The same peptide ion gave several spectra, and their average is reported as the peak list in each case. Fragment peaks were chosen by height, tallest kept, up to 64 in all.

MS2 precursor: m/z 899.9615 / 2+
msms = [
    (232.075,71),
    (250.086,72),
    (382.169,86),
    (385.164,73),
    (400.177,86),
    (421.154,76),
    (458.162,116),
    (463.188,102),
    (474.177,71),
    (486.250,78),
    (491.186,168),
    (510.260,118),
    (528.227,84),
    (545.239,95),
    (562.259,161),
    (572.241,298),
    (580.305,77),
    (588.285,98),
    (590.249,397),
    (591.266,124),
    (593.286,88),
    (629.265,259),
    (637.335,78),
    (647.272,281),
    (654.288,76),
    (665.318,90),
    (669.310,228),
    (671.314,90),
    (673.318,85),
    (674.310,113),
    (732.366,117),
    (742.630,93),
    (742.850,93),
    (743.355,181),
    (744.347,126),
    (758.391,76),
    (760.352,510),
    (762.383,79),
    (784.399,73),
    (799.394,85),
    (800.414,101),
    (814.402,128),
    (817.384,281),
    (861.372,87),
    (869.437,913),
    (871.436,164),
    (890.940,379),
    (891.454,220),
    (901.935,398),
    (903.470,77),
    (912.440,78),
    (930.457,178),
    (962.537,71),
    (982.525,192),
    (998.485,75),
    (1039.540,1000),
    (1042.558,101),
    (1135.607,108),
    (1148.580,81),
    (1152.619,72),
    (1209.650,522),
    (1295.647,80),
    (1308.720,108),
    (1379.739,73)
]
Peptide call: TASC[+57.0215]AVGIGLPVYSTFR (99%)
Modifications: carbamidomethylation on C4; Calculated mass: 1797.9084 Da; Share of listed intensity explained: 62%; Cleavages seen: 9 of 16; Residues whose order the peaks leave open: T1-C4, P11-V12, S14-R17
Ion assignments:
  510.26 y4+
  673.32 y5+
  869.44 y7+
  982.53 y8+
  1039.54 y9+
  1152.62 y10+
  1209.65 y11+
  1308.72 y12+
  1379.74 y13+
  491.19 b5+
  590.25 b6+
  647.27 b7+
  760.35 b8+
  817.38 b9+
  930.46 b10+
  1135.61 y10-NH3+
  572.24 b6-H2O+
  629.27 b7-H2O+
  912.44 b10-H2O+
  463.19 a5+
  562.26 a6+
  732.37 a8+
  890.94 prec-H2O++
  891.45 prec-NH3++
  232.08 int. C[+57.0215]A

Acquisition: Organism: Zea mays. Peptide fragmentation: CID.